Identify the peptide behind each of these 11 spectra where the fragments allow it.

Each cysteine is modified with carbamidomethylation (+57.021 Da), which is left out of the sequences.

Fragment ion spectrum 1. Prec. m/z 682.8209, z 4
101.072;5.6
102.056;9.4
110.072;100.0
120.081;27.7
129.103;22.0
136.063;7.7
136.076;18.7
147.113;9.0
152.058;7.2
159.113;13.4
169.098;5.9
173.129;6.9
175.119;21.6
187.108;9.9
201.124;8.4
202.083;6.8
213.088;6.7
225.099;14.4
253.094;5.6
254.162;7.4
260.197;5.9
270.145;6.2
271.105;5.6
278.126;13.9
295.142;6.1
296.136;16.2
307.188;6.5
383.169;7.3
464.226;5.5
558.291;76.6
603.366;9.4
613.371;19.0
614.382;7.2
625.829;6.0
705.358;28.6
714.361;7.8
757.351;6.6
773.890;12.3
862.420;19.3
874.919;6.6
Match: SAHSVSSLLSDHPQS[+79.9663]PRPGQFSGGGR [highly likely]
Formula: C111H175N38O41P
Intensity explained: 72%
Bonds covered: 5 of 25
Measured neutral mass: 2727.254 Da
Fragment matches: {"175.119": "y1", "862.420": "y9", "558.291": "y11²⁺", "296.136": "b3", "383.169": "b4", "705.358": "y14-H3PO4²⁺", "773.890": "y15-H3PO4²⁺", "874.919": "y17-H3PO4²⁺", "278.126": "b3-H2O", "464.226": "b5-H2O", "159.113": "internal SV-CO", "169.098": "internal SV-H2O", "173.129": "internal SL-CO", "187.108": "internal SV", "201.124": "internal SL", "202.083": "internal SGG", "225.099": "internal HS", "253.094": "internal DH", "254.162": "internal PR", "101.072": "imm. Q", "110.072": "imm. H", "120.081": "imm. F"}

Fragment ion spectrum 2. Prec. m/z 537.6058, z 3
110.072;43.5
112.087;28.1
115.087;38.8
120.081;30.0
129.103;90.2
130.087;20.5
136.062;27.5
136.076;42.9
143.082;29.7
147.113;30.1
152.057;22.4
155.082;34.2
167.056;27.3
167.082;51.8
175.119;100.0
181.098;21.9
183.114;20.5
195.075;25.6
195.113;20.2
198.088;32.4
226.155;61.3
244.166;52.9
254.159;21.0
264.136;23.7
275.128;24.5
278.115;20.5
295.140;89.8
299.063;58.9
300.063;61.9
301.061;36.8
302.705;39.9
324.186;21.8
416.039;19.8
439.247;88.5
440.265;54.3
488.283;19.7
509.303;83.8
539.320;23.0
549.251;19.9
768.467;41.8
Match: S[+79.9663]MGPPPPVPTTPKPK [highly likely]
Formula: C70H116N17O22PS
Intensity explained: 20%
Bonds covered: 3 of 14
Measured neutral mass: 1609.796 Da
Fragment matches: {"147.113": "y1", "244.166": "y2", "768.467": "y7", "129.103": "y1-H2O", "130.087": "y1-NH3", "226.155": "y2-H2O", "549.251": "b6-H3PO4"}

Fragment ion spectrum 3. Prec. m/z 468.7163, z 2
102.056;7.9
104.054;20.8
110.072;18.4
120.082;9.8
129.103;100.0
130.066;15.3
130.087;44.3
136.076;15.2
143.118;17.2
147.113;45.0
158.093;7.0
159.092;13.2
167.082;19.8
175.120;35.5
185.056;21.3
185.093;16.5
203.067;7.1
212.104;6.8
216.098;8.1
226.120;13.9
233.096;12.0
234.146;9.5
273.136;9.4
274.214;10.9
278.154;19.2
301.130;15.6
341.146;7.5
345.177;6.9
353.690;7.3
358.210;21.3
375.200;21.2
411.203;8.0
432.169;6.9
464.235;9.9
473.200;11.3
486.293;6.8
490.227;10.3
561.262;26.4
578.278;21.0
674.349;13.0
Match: DDKNWMK [almost certain]
Formula: C40H61N11O13S
Intensity explained: 47%
Bonds covered: 6 of 6
Measured neutral mass: 935.418 Da
Fragment matches: {"147.113": "y1", "278.154": "y2", "464.235": "y3", "578.278": "y4", "353.690": "y5²⁺", "411.203": "y6²⁺", "473.200": "b4", "129.103": "y1-H2O", "130.087": "y1-NH3", "345.177": "y5-NH3²⁺", "341.146": "b3-H2O", "203.067": "a2", "432.169": "internal NWM", "104.054": "imm. M", "159.092": "imm. W"}

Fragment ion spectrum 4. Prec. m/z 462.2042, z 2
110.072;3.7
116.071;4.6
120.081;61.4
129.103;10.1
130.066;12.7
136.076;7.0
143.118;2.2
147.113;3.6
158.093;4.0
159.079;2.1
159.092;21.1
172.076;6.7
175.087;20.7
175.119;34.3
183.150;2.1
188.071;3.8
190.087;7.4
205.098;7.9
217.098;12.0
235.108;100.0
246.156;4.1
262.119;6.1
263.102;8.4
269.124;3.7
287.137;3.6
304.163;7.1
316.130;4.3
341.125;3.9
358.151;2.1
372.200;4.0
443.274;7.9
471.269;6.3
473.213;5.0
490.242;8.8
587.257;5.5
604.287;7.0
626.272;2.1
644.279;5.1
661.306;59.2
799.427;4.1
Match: DFGNWER [almost certain]
Formula: C41H54N12O13
Intensity explained: 71%
Bonds covered: 5 of 6
Measured neutral mass: 922.394 Da
Fragment matches: {"175.119": "y1", "304.163": "y2", "490.242": "y3", "604.287": "y4", "661.306": "y5", "263.102": "b2", "158.093": "y1-NH3", "287.137": "y2-NH3", "473.213": "y3-NH3", "587.257": "y4-NH3", "644.279": "y5-NH3", "235.108": "a2", "205.098": "internal FG", "316.130": "internal WE", "358.151": "internal GNW", "120.081": "imm. F", "159.092": "imm. W"}

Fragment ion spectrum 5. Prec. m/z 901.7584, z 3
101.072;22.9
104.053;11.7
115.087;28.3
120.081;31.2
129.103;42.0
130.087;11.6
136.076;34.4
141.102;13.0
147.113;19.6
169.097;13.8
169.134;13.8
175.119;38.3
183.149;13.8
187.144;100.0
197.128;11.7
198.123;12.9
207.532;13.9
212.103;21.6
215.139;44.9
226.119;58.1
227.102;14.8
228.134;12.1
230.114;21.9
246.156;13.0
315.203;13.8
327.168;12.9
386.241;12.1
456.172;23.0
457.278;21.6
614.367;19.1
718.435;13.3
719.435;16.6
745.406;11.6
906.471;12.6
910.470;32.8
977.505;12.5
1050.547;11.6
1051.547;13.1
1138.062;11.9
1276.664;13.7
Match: S[+79.9663]GRASKPSTPATGTFAEAANATTTTAR [less likely] / SGRASKPST[+79.9663]PATGTFAEAANATTTTAR [less likely] / SGRAS[+79.9663]KPSTPATGTFAEAANATTTTAR [less likely] / SGRASKPS[+79.9663]TPATGTFAEAANATTTTAR [less likely]
The peaks do not settle the modification site.
Measured neutral mass: 2702.253 Da
Fragment matches (best match): {"175.119": "y1", "246.156": "y2", "906.471": "y9", "977.505": "y10", "120.081": "imm. F"}

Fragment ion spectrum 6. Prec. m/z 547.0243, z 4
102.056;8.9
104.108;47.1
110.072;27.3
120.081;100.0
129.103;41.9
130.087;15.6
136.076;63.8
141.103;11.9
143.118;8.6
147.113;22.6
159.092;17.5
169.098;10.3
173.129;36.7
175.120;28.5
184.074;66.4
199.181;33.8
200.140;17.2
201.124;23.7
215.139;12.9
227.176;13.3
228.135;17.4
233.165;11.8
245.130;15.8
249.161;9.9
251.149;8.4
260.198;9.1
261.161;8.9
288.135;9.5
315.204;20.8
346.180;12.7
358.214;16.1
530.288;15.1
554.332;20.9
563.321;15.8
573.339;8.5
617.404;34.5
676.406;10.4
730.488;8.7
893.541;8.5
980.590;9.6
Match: NLFDLLGNDVEDNTAPAAPAK [about even]
Measured neutral mass: 2184.068 Da
Fragment matches: {"147.113": "y1", "315.204": "y3", "554.332": "y6", "228.135": "b2", "129.103": "y1-H2O", "130.087": "y1-NH3", "201.124": "y2-NH3", "200.140": "a2", "102.056": "imm. E", "120.081": "imm. F"}

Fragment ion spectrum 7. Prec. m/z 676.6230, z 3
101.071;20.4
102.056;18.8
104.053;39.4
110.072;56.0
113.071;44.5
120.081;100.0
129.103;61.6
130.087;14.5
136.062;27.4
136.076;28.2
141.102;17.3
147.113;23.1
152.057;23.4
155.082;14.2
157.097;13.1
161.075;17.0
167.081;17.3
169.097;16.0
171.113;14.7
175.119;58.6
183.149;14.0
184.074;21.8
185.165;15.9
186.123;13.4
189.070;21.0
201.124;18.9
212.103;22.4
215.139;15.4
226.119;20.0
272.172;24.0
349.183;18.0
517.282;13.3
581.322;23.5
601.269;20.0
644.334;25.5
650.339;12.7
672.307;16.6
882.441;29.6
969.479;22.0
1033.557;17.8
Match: GMAS[+79.9663]AESLTMSPLAHDSSR [less likely] / GMASAES[+79.9663]LTMSPLAHDSSR [less likely] / GMASAESLT[+79.9663]MSPLAHDSSR [less likely] / GMASAESLTMS[+79.9663]PLAHDSSR [less likely]
The peaks do not settle the modification site.
Measured neutral mass: 2026.847 Da
Fragment matches (best match): {"175.119": "y1", "349.183": "y3", "601.269": "y5", "672.307": "y6", "882.441": "y8", "969.479": "y9", "189.070": "b2", "161.075": "a2", "102.056": "imm. E", "104.053": "imm. M", "110.072": "imm. H"}

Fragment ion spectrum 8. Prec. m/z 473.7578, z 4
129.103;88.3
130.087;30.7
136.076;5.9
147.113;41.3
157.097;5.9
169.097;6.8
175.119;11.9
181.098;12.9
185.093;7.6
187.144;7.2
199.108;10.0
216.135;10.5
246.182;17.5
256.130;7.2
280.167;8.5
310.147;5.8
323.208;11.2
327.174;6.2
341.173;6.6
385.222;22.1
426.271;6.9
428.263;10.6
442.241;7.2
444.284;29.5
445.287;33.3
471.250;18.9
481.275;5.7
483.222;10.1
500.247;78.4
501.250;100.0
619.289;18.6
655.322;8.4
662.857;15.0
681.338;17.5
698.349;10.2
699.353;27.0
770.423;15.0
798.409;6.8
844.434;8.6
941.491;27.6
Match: SKSPAPPGTKPPKPESMR [highly likely]
Formula: C82H138N24O25S
Intensity explained: 15%
Bonds covered: 6 of 17
Measured neutral mass: 1891.002 Da
Fragment matches: {"175.119": "y1", "619.289": "y5", "310.147": "y5²⁺", "844.434": "y7", "941.491": "y8", "662.857": "y12²⁺", "442.241": "y12³⁺", "216.135": "b2", "199.108": "b2-NH3"}

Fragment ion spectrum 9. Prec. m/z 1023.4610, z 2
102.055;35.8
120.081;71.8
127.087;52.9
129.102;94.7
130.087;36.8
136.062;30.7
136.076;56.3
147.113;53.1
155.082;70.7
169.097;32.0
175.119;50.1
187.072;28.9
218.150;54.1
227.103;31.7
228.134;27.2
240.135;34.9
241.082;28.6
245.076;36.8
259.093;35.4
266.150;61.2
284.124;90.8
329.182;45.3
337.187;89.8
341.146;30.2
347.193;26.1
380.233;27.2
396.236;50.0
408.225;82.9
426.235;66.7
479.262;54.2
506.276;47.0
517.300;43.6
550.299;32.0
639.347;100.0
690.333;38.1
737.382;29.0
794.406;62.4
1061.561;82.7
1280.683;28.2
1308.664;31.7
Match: GPEGLS[+79.9663]YNSPGLGGYGLEAK [about even] / GPEGLSYNS[+79.9663]PGLGGYGLEAK [about even]
The peaks do not settle the modification site.
Measured neutral mass: 2044.907 Da
Fragment matches (best match): {"147.113": "y1", "218.150": "y2", "347.193": "y3", "517.300": "y5", "737.382": "y7", "794.406": "y8", "1061.561": "y11", "155.082": "b2", "284.124": "b3", "341.146": "b4", "129.102": "y1-H2O", "130.087": "y1-NH3", "329.182": "y3-H2O", "127.087": "a2", "228.134": "internal GLG", "102.055": "imm. E", "136.076": "imm. Y"}

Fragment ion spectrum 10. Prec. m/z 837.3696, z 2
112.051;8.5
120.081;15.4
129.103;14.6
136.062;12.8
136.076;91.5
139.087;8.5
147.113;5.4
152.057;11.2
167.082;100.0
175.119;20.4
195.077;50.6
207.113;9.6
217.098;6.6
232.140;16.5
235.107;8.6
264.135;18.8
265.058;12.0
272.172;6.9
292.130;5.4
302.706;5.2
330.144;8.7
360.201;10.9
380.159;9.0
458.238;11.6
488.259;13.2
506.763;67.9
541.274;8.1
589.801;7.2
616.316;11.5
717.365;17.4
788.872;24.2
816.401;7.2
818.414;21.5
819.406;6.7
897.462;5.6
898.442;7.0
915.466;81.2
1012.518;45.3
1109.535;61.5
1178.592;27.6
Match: FSYPS[+79.9663]PPTTQQQGR [almost certain]
Formula: C70H105N20O26P
Intensity explained: 60%
Bonds covered: 10 of 13
Measured neutral mass: 1672.725 Da
Fragment matches: {"175.119": "y1", "232.140": "y2", "360.201": "y3", "488.259": "y4", "616.316": "y5", "717.365": "y6", "818.414": "y7", "915.466": "y8", "458.238": "y8²⁺", "1012.518": "y9", "506.763": "y9²⁺", "235.107": "b2", "897.462": "y8-H2O", "898.442": "y8-NH3", "541.274": "y10-H3PO4²⁺", "1178.592": "y11-H3PO4", "589.801": "y11-H3PO4²⁺", "217.098": "b2-H2O", "380.159": "b3-H2O", "207.113": "a2", "265.058": "internal PS[+79.9663]", "120.081": "imm. F", "136.076": "imm. Y"}

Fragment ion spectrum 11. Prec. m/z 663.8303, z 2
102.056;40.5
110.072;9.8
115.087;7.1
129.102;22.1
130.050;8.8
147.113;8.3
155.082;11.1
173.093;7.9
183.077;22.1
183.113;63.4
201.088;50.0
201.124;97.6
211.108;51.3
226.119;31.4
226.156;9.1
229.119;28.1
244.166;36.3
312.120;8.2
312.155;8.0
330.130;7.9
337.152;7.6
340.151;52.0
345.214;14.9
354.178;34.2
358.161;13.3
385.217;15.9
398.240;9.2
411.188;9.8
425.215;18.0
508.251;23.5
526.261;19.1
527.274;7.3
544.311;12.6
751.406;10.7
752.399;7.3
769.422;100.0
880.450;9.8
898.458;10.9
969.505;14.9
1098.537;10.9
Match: EVEAEPQQATPK [almost certain]
Formula: C56H91N15O22
Intensity explained: 85%
Bonds covered: 8 of 11
Measured neutral mass: 1325.646 Da
Fragment matches: {"147.113": "y1", "244.166": "y2", "345.214": "y3", "544.311": "y5", "769.422": "y7", "385.217": "y7²⁺", "898.458": "y8", "969.505": "y9", "1098.537": "y10", "229.119": "b2", "358.161": "b3", "129.102": "y1-H2O", "226.156": "y2-H2O", "398.240": "y4-H2O", "751.406": "y7-H2O", "752.399": "y7-NH3", "880.450": "y8-H2O", "211.108": "b2-H2O", "340.151": "b3-H2O", "411.188": "b4-H2O", "102.056": "a1", "201.124": "a2", "155.082": "internal AT-H2O", "173.093": "internal AT", "183.077": "internal EA-H2O", "201.088": "internal EA", "226.119": "internal PQ", "312.120": "internal EAE-H2O", "330.130": "internal EAE", "354.178": "internal PQQ", "425.215": "internal PQQA", "526.261": "internal PQQAT"}

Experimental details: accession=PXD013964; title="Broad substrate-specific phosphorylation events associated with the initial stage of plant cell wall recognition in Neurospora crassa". The biological material was derived from Neurospora crassa. The study asks how Neurospora crassa changes protein phosphorylation in the first minutes after sensing plant cell wall-related sugars. Sucrose-grown wild-type mycelium was starved briefly, then shifted for 2 min to D-galacturonic acid plus L-rhamnose, D-glucose, D-xylose, cellobiose or glucomannodextrins, or kept for 1 h without carbon, with 4 biological replicates. Global proteome and IMAC-enriched phosphoproteome were measured label-free. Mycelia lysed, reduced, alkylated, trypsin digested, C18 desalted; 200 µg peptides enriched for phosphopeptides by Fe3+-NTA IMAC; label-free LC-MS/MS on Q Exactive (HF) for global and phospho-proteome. Protease for the digest: trypsin.